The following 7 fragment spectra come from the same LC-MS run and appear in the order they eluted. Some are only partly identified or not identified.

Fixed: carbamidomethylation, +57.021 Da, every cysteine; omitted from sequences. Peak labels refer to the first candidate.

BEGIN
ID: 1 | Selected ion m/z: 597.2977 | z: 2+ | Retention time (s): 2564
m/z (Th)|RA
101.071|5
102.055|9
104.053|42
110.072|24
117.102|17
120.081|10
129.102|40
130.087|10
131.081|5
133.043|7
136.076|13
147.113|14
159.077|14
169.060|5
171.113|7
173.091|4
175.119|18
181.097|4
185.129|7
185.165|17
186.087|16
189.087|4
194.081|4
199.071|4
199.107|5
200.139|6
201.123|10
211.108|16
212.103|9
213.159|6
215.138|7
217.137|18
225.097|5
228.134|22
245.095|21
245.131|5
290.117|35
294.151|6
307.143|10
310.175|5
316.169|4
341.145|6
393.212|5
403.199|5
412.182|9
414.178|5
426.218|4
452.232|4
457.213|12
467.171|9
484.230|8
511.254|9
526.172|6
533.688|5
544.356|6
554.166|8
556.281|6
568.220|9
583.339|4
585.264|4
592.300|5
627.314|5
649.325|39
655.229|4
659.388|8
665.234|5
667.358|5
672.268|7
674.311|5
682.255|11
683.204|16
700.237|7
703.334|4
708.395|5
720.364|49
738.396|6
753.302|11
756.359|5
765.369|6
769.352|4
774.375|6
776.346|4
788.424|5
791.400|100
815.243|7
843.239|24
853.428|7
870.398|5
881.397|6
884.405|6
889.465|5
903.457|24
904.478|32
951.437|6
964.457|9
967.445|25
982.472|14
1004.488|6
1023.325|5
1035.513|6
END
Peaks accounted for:
104.053 → imm M
131.081 → a2
159.077 → b2
175.119 → y1
290.117 → b3
316.169 → AMI internal
403.199 → b4
592.300 → y5
649.325 → y6
703.334 → y7-NH3
720.364 → y7
774.375 → y8-NH3
791.400 → y8
904.478 → y9
1035.513 → y10
Ranking:
#1 SAMIAAGNTTTR	95%
Mods: none | Monoisotopic mass: 1192.5870 Da | Precursor mass error: -5.2 ppm | Neutral mass: 1192.581 Da
Looks chimeric with: VQPNEAVYM(ox)K [z=2] - y1 147.113, b2 228.134, y3 457.213, y4 556.281, y5 627.314, y6 756.359, y7 870.398

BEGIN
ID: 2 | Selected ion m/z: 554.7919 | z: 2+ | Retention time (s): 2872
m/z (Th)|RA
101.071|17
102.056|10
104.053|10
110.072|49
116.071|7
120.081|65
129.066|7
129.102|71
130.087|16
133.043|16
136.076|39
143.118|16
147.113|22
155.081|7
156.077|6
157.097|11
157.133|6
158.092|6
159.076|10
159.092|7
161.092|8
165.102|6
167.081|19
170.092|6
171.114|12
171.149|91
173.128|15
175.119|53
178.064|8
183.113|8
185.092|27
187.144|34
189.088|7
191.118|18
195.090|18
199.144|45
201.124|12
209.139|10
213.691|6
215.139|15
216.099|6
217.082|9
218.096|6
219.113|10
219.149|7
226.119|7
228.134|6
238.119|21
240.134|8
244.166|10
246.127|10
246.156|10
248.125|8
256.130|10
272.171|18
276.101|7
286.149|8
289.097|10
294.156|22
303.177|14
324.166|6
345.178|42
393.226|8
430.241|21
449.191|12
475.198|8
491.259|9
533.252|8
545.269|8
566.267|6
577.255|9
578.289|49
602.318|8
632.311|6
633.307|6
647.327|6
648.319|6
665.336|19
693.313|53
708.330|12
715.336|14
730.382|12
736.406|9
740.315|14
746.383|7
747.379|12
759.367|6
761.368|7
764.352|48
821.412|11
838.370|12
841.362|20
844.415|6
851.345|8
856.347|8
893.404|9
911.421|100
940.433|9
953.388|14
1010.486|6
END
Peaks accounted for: none made
Ranking: no peptide assigned
Neutral mass: 1107.569 Da

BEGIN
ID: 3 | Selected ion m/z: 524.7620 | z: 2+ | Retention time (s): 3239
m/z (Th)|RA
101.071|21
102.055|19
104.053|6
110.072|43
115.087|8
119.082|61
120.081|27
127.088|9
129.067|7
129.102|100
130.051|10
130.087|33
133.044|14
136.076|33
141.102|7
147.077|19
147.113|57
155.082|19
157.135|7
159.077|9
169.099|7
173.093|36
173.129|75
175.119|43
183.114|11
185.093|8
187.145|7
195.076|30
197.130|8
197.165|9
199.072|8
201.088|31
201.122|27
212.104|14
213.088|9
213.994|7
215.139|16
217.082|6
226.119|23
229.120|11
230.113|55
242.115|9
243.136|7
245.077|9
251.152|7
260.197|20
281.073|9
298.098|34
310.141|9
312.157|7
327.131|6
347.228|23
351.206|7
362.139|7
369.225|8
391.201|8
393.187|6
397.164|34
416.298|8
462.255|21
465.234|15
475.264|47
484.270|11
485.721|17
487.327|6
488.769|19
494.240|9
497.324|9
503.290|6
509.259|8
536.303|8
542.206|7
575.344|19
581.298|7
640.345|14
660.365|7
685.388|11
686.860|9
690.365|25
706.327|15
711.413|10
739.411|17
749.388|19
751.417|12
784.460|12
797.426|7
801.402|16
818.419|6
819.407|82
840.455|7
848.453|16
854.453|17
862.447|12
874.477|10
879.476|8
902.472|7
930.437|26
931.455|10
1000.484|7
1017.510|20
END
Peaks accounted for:
101.071 → imm Q
102.055 → imm E
129.102 → y1-H2O
130.087 → y1-NH3
147.113 → y1
212.104 → b2-H2O
213.088 → b2-NH3
230.113 → b2
260.197 → y2
347.228 → y3
462.255 → y4
465.234 → y8-H2O++
575.344 → y5
690.365 → y6
801.402 → y7-H2O
819.407 → y7
930.437 → y8-NH3
Ranking:
#1 TQEDLDSLK	99%
Mods: none | Monoisotopic mass: 1047.5084 Da | Precursor mass error: +1.0 ppm | Neutral mass: 1047.509 Da

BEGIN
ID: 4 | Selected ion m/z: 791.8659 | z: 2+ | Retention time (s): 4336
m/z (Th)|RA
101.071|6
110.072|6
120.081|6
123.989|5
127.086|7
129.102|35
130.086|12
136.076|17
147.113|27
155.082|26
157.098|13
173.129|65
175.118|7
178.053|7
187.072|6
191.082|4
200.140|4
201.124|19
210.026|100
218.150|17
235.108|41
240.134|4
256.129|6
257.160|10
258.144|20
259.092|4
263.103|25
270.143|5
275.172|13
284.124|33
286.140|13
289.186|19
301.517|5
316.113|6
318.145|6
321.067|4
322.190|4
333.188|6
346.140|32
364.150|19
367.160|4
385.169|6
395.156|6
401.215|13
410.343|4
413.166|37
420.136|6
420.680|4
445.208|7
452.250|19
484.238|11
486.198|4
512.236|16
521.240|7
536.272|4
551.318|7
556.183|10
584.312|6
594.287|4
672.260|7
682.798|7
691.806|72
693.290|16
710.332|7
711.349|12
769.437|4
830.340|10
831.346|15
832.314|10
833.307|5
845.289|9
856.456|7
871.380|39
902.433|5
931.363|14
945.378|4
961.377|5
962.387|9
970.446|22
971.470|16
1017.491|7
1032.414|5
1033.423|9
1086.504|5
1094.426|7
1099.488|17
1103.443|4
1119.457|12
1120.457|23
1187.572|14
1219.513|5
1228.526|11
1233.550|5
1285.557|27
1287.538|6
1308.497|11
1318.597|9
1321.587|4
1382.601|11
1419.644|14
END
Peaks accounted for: none made
Ranking: no confident match
Neutral mass: 1581.717 Da

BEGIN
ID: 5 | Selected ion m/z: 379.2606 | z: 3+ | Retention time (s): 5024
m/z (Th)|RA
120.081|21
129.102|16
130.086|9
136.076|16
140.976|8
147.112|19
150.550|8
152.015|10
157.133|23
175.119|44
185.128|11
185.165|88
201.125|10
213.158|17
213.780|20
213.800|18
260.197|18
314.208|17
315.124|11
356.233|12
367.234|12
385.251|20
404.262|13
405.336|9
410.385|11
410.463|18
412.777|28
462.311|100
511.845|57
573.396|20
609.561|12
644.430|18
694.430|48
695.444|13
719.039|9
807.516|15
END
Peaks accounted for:
175.119 → y1
185.165 → a2
213.158 → b2
356.233 → y6++
385.251 → y3
404.262 → y7-NH3++
412.777 → y7++
462.311 → y8++
511.845 → y9++
694.430 → y6-NH3
807.516 → y7-NH3
Ranking:
#1 LVVLGIRPIR	95%
Mods: none | Monoisotopic mass: 1134.7601 Da | Precursor mass error: -0.1 ppm | Neutral mass: 1134.760 Da

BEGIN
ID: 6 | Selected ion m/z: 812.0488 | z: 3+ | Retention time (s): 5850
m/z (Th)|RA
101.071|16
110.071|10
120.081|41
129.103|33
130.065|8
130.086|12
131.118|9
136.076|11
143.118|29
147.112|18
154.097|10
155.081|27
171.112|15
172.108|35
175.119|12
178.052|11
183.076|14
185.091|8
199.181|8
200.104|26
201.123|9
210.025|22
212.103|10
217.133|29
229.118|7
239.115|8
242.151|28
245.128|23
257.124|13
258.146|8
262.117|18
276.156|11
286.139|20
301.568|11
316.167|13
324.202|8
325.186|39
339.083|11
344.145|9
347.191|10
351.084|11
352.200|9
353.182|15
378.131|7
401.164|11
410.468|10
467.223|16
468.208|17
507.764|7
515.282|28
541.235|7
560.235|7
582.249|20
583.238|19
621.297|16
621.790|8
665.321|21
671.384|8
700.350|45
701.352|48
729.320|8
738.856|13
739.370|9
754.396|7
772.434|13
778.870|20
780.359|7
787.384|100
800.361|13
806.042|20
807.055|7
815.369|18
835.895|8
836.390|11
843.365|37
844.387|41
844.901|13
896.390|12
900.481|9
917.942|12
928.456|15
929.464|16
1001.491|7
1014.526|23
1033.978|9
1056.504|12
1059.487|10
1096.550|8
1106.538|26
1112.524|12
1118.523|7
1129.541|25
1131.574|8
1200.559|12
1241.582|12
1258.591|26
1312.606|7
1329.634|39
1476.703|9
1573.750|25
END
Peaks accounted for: none made
Ranking: unidentified
Neutral mass: 2433.125 Da

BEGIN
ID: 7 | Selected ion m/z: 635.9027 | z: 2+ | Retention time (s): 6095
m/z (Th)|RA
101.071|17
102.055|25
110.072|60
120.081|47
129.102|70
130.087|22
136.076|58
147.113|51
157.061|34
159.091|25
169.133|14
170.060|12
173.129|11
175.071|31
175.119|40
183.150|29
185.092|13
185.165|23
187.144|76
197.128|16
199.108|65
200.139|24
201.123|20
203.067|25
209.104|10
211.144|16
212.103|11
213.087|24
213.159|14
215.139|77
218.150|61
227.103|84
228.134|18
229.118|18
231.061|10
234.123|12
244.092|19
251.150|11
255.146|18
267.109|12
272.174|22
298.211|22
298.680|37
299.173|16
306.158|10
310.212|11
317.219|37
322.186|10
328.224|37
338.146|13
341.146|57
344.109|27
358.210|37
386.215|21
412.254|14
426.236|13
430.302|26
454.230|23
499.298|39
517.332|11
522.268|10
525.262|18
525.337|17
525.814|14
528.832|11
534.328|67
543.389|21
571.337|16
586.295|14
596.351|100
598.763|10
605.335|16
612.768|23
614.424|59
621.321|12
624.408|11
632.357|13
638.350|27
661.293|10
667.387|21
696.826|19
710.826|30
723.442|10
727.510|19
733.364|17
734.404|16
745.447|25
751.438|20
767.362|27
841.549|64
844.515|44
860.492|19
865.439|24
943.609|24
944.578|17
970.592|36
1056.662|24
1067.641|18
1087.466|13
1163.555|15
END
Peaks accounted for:
102.055 → imm E
129.102 → y1-H2O
130.087 → y1-NH3
147.113 → y1
187.144 → a2
197.128 → b2-H2O
215.139 → b2
310.212 → b3-H2O
328.224 → b3
517.332 → y4
528.832 → y9++
632.357 → y5
745.447 → y6
844.515 → y7
1056.662 → y9
Ranking:
#1 TLLVVLDKLEK	95%
Mods: none | Monoisotopic mass: 1269.7908 Da | Precursor mass error: +0.0 ppm | Neutral mass: 1269.791 Da
Looks chimeric with: SDPENLALLVAK [z=2] - b2 203.067, y2 218.150, y3 317.219, y4 430.302, y5 543.389, y6 614.424, y7 727.510, y8 841.549, y9 970.592, y10 1067.641

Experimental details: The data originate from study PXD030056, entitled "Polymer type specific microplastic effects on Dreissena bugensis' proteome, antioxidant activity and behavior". The specimen is from Dreissena rostriformis bugensis. The digesting enzyme was trypsin. Instrument = Q Exactive HF-X.